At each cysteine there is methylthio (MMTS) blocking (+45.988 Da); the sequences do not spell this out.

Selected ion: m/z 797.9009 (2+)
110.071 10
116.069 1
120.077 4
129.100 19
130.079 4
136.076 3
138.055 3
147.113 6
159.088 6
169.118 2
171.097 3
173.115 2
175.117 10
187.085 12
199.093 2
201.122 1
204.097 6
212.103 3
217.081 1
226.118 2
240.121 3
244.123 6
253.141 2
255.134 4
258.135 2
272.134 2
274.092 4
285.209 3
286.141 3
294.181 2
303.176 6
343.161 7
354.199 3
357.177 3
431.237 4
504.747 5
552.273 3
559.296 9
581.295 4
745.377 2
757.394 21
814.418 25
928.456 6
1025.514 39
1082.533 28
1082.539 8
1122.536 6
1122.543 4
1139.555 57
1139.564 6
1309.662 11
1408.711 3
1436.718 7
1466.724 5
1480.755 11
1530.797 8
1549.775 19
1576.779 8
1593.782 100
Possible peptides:
  GEVGLGGPNGPTGAQGAR, confident, 99%
Modifications: none; Formula: C65H107N23O24; Precursor mass error: +0.8 ppm; Intensity explained: 45%; Backbone bonds with an ion: 13 of 17; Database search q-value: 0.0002; Source protein: Fibrillar collagen NC1 domain-containing protein (EOD39_7360, A0A662YXI2); Residues the ladder does not order: G1-E2, P11-T12, G13-A14, G16-A17
Labelled peaks: 175.117 = y_1, 212.103 = int. PN, 286.141 = b_3, 303.176 = y_3, 343.161 = b_4, 431.237 = y_4, 504.747 = y_11-NH3²⁺, 552.273 = b_7-H2O, 559.296 = y_6, 757.394 = y_8, 814.418 = y_9, 928.456 = y_10, 1025.514 = y_11, 1082.533 = y_12, 1122.536 = y_13-NH3, 1139.555 = y_13, 1309.662 = y_15, 1408.711 = y_16

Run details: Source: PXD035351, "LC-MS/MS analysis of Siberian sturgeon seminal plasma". Sample species: Acipenser baerii. Seminal plasma by double centrifugation, 3 kDa concentration; TCEP reduction, MMTS alkylation, trypsin digestion, HLB desalting; Evosep One with C18 column, Orbitrap Exploris 480 DDA HCD, four MS1 ranges (350-600, 600-800, 800-1400, 350-1400 m/z). Sample details: material: seminal plasma; treatment: LH-RH injection. Proteolytic enzyme: trypsin. Instrument: Orbitrap Exploris 480.